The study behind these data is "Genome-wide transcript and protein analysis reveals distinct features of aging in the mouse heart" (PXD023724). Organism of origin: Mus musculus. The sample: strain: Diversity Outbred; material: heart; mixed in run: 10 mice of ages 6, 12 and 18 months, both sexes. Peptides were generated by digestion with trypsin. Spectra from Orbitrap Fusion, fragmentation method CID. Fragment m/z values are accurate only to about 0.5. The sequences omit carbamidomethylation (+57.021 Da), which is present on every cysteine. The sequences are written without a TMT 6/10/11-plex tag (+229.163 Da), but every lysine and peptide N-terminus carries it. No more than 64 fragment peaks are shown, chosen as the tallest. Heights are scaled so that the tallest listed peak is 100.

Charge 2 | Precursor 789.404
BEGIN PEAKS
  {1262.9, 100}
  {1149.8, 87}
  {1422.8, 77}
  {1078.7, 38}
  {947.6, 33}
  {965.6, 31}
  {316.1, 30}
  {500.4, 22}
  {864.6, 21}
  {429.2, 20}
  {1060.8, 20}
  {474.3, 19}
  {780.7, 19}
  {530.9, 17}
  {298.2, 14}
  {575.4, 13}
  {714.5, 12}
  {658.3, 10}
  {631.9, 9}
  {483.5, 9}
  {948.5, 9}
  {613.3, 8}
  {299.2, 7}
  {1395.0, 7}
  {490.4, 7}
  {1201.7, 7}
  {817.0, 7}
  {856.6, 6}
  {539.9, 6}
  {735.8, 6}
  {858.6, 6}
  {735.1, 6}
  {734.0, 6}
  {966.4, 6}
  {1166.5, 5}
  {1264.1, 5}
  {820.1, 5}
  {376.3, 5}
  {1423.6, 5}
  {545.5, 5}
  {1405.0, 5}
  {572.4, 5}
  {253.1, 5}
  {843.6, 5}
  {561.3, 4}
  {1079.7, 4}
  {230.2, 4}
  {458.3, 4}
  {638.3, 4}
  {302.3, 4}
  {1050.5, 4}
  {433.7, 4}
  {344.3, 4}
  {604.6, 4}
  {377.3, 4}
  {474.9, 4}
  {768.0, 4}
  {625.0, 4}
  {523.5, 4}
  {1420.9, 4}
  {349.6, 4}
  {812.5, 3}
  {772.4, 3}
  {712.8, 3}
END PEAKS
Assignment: FLNMETIALCH [very high, 99%]
Modifications: only the fixed ones; Chemical formula: C67[13C]4H113N16[15N]O19S2; Calculated monoisotopic mass: 1576.7945 Da; Share of listed intensity explained: 70%; From protein: Calcineurin B homologous protein 3 (Tesc, Q9JKL5); Organism: Mus musculus; Observed mass: 1576.793 Da; Order not shown by the fragments: none
Assignments: y2-18 at 298.2, y2 at 316.1, b1 at 377.3, y3 at 429.2, b2 at 490.4, y4 at 500.4, b3 at 604.6, y5 at 613.3, y6 at 714.5, precursor-18^2 at 780.7, y7 at 843.6, b5 at 864.6, b6-18 at 947.6, b6-18 M+1 at 948.5, b6 at 965.6, b7-18 at 1060.8, b7 at 1078.7, b7 M+1 at 1079.7, b8 at 1149.8, y10 at 1201.7, b9 at 1262.9, b10 at 1422.8